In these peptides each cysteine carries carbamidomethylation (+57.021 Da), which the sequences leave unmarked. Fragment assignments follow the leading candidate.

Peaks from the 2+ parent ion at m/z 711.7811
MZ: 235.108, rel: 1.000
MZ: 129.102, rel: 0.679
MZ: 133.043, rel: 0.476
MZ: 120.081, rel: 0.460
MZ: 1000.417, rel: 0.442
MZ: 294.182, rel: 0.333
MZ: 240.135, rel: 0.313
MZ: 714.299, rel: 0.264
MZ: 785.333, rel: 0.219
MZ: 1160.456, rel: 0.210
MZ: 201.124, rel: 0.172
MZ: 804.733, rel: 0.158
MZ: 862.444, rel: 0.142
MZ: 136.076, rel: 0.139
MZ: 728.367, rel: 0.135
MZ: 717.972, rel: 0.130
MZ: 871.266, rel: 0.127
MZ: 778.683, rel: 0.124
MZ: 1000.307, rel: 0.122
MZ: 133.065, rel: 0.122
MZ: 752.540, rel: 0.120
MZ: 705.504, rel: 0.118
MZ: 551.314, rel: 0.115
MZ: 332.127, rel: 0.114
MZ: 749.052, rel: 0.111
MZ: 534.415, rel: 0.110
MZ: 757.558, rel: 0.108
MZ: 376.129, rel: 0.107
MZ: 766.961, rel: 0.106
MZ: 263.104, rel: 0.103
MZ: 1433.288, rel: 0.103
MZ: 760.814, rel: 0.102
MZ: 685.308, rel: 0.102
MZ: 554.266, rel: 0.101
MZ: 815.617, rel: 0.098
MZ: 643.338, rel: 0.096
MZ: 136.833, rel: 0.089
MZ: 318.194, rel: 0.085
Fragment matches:
- 294.18: y2+ +KF
- 554.27: y4+ +ME
- 714.30: y5+ +C
- 785.33: y6+ +A
- 1000.42: y8+ +SQ
- 1160.46: y9+ +C
- 263.10: b2+ +DF
- 235.11: a2+
- 376.13: internal-CSQ
- 120.08: imm F
- 133.04: imm C(cam)
Top hit: DFCSQACMEKF
Assignment confidence: high, 99%
PTMs: only the fixed ones
Bond coverage: 6 of 10

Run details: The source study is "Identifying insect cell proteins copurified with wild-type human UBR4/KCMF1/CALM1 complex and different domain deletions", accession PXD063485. Species sampled: Trichoplusia ni. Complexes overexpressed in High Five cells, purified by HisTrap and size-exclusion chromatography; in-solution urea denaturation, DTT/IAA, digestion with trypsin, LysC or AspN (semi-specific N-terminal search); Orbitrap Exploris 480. Experimental condition: strain: High Five cells; material: purified recombinant human UBR4/KCMF1/CALM1 complex with copurified insect proteins; extract: HisTrap affinity and size-exclusion purification. Protein cleavage by Asp-N. Spectra were acquired by HCD fragmentation; the instrument was Orbitrap Exploris 480.